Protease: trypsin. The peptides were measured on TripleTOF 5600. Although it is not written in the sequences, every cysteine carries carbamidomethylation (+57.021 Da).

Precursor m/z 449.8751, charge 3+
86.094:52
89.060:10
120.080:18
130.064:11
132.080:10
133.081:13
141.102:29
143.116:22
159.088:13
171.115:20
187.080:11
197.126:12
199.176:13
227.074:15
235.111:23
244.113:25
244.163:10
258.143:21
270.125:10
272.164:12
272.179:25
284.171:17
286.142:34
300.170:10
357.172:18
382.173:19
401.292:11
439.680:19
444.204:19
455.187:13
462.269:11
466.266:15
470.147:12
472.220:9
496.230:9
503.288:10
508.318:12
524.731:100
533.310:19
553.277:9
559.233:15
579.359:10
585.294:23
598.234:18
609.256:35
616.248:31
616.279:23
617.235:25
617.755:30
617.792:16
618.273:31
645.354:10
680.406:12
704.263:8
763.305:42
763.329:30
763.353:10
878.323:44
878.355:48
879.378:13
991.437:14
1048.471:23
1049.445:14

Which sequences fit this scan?
IWGLDFGDCHK
Confidence: very high

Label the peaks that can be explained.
{"Imm-L/I": 86.094, "Imm-F": 120.080, "a2+": 272.179, "y2+": 284.171, "internal GLD": 286.142, "b2+": 300.170, "y7++": 439.680, "y3+": 444.204, "internal GDCH": 470.147, "internal WGLD": 472.220, "y8++": 496.230, "y9++": 524.731, "y4+": 559.233, "b5+": 585.294, "y5-H2O+": 598.234, "y10-NH3++": 609.256, "y5+": 616.248, "y6+": 763.329, "y7+": 878.355, "y8+": 991.437, "y9+": 1048.471}

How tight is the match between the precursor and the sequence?
-3.2 ppm, based on a calculated m/z of 449.8765.

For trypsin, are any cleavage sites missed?
There are none.